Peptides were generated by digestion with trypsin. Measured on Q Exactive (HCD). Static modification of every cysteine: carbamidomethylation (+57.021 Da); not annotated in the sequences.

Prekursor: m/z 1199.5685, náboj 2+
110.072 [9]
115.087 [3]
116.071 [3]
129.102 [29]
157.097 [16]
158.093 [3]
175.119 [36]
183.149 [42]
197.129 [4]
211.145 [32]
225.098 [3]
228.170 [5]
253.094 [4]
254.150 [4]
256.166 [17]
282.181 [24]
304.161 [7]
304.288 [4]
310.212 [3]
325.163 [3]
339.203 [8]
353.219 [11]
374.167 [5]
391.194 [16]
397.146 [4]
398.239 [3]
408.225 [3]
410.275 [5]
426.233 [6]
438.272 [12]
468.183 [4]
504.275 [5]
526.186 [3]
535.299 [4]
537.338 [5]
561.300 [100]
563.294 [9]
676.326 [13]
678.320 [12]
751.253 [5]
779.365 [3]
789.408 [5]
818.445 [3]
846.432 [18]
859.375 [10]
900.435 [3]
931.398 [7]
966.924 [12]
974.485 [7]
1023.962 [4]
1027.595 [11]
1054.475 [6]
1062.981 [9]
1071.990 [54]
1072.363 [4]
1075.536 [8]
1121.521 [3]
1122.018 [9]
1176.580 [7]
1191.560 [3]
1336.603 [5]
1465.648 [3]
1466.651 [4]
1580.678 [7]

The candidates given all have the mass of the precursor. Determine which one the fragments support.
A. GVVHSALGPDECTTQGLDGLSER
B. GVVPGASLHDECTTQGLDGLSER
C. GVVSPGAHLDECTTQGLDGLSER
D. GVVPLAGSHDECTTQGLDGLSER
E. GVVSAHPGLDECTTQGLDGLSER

D, namely GVVPLAGSHDECTTQGLDGLSER. b and y ions that find a matching peak: 19 for A, 21 for B, 19 for C, 24 for D and 19 for E.

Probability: 99%
Peaks accounted for: 110.072 imm H, 129.102 a2, 157.097 b2, 158.093 y1-NH3, 175.119 y1, 183.149 int. PL-CO, 197.129 int. VP, 211.145 int. PL, 225.098 int. SH, 228.170 a3, 253.094 int. HD, 256.166 b3, 282.181 int. PLA, 304.161 y2, 310.212 int. VPL, 339.203 int. PLAG, 353.219 b4, 374.167 y3-NH3, 391.194 y3, 397.146 int. GSHD, 426.233 int. PLAGS, 504.275 y4, 537.338 b6, 561.300 y5, 563.294 int. PLAGSH, 676.326 y6, 789.408 y7, 818.445 b9, 846.432 y8, 859.375 y15^2, 931.398 y17^2, 966.924 y18^2, 974.485 y9, 1062.981 y20-H2O^2, 1071.990 y20^2, 1075.536 y10, 1121.521 y21^2, 1176.580 y11, 1336.603 y12, 1465.648 y13, 1466.651 y13 isotope, 1580.678 y14